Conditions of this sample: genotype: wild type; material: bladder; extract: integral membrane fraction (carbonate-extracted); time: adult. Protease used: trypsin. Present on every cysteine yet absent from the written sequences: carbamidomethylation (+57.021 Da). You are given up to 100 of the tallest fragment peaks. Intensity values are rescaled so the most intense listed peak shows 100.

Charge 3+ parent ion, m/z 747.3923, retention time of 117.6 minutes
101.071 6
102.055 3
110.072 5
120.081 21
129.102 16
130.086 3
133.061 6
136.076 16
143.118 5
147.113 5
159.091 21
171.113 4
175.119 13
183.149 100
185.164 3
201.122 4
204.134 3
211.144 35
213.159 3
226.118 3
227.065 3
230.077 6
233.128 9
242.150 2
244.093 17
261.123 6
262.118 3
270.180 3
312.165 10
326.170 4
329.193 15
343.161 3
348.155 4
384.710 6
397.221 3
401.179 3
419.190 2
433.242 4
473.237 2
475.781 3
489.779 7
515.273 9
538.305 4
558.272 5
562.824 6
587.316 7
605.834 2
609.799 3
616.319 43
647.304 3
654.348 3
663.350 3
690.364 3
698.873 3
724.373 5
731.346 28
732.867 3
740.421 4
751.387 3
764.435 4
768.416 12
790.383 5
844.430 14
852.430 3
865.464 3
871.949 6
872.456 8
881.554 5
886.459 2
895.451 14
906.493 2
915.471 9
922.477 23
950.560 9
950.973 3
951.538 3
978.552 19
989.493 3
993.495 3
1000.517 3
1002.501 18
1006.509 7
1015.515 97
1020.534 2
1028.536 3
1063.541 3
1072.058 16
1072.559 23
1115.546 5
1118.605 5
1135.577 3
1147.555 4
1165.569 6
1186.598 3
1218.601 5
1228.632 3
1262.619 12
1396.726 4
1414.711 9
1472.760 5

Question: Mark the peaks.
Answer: 136.076 Y immonium, 159.091 W immonium, 175.119 y1, 183.149 a2, 211.144 b2, 233.128 internal PY-CO, 261.123 internal PY, 312.165 y3-NH3, 329.193 y3, 348.155 internal PYS, 384.710 b6 2+, 397.221 b3, 419.190 internal PYSA, 433.242 b7 2+, 489.779 b8 2+, 515.273 y4, 538.305 b9 2+, 616.319 y5, 647.304 internal PYSAID, 654.348 b11-H2O 2+, 663.350 b11 2+, 690.364 b12-NH3 2+, 698.873 b12 2+, 731.346 y6, 740.421 a6, 751.387 b6-NH3, 768.416 b6, 844.430 y7, 865.464 b7, 871.949 y15 2+, 872.456 y15 2+ iso1, 915.471 y8, 922.477 y16 2+, 950.560 a8, 978.552 b8, 1002.501 y9, 1006.509 y17-H2O 2+, 1015.515 y17 2+, 1063.541 y18-NH3 2+, 1072.058 y18 2+, 1072.559 y18 2+ iso1, 1147.555 y10-H2O, 1165.569 y10, 1262.619 y11, 1396.726 b12, 1472.760 y13

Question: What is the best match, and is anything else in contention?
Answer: PIWTNRPIPYSAIDTWPGR
Confidence in the match: 99%

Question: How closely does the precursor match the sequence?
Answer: Error +0.6 ppm vs. calculated m/z 747.3919.